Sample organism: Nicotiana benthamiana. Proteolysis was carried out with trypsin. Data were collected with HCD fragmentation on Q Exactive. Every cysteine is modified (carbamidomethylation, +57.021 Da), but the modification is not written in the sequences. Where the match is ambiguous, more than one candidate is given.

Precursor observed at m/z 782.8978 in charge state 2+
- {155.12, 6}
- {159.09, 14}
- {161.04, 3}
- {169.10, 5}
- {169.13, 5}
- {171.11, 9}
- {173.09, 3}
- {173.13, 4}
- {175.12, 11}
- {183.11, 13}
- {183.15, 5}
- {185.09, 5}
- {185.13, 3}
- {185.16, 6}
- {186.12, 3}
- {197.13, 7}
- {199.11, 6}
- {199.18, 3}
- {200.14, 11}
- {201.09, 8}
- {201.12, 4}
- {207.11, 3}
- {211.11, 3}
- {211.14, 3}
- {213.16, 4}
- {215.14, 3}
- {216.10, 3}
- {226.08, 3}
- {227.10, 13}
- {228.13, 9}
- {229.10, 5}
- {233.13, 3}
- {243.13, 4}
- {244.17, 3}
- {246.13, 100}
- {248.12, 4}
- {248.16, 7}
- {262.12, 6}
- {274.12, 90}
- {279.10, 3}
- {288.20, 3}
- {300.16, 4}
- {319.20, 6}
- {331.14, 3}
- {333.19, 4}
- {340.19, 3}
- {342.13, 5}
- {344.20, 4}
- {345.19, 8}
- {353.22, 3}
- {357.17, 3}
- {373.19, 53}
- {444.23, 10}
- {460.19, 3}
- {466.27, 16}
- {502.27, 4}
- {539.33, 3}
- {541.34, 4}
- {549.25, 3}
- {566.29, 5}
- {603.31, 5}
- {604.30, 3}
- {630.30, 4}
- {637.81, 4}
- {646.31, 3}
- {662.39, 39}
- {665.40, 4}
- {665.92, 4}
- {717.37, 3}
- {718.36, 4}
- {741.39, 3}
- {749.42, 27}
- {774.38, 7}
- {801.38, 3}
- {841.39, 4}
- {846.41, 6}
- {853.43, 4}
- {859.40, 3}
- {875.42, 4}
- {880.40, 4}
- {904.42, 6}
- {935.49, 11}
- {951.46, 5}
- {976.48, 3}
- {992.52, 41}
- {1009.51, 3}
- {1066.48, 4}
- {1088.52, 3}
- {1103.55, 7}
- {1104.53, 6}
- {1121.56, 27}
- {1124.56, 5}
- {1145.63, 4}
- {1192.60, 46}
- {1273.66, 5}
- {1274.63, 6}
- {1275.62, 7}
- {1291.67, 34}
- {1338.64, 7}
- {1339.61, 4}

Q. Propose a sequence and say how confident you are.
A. CLVAEGWSPVFATK (confidence 99%)

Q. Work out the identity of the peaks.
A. immonium W 159.09 | int. PV-CO 169.13 | int. VA 171.11 | int. AT 173.09 | int. SP 185.09 | int. LV-CO 185.16 | int. PV 197.13 | int. AE 201.09 | int. LV 213.16 | a2 246.13 | y2 248.16 | b2 274.12 | int. VAE 300.16 | y3 319.20 | int. GWS 331.14 | int. PVF 344.20 | a3 345.19 | b3 373.19 | b4 444.23 | y4 466.27 | y6 662.39 | y7 749.42 | precursor-NH3++ 774.38 | y8 935.49 | y9 992.52 | y10-H2O 1103.55 | y10-NH3 1104.53 | y10 1121.56 | y11 1192.60 | y12-H2O 1273.66 | y12-NH3 1274.63 | y12 1291.67

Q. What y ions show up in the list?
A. y2, y3, y4, y6, y7, y8, y9, y10, y11 and y12.

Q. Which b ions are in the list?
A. b2, b3 and b4.

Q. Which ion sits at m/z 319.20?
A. m/z 319.20 = y3; the last 3 residues (ATK), charge 1+.

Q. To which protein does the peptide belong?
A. V-type proton ATPase subunit a (LOC104234171, A0A1U7XGE0, Nicotiana sylvestris), residues 341 to 354 (shared; other genes: 1).